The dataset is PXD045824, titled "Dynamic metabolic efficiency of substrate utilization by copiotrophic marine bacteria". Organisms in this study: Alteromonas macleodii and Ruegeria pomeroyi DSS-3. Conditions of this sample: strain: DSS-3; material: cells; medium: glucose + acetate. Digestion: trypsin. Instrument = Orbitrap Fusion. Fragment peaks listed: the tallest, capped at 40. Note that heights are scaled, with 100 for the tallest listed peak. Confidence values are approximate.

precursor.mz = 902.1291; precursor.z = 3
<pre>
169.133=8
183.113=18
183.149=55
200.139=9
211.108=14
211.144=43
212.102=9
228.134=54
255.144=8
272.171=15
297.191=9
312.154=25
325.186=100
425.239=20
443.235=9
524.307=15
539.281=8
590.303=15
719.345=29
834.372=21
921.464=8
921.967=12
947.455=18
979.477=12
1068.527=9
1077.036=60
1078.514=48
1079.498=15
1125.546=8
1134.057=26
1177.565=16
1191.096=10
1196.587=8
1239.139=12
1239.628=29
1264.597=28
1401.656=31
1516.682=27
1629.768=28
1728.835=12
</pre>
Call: INPLNPVDLVIDHSVMIDEFGNPR, very strong
Mods: none; Molecular formula: C120H190N32O37S; Calculated mass: 2703.3690 Da; Bonds covered: 17 of 23; Protein: Aconitate hydratase (acnA, Q5LR20); Protein positions: 123-146; Taxon: Ruegeria pomeroyi
Fragment matches: b3+ at 325.186, y19++ at 1077.036, internal-PL-CO at 183.149, b2+ at 228.134, internal-PL at 211.144, y12+ at 1401.656, y6+ at 719.345, y14+ at 1629.768, y11+ at 1264.597, y13+ at 1516.682, y20++ at 1134.057, internal-PVD at 312.154, y7+ at 834.372, internal-PVDL at 425.239, y8+ at 947.455, y10+ at 1177.565, y2+ at 272.171, y5+ at 590.303, internal-PVDLV at 524.307, b2-NH3+ at 211.108, y15+ at 1728.835, y16++ M+1 at 921.967, y19-NH3++ at 1068.527, a2+ at 200.139, a3+ at 297.191, internal-NP at 212.102, y4+ at 443.235, y20-NH3++ at 1125.546, y16++ at 921.464, y2-NH3+ at 255.144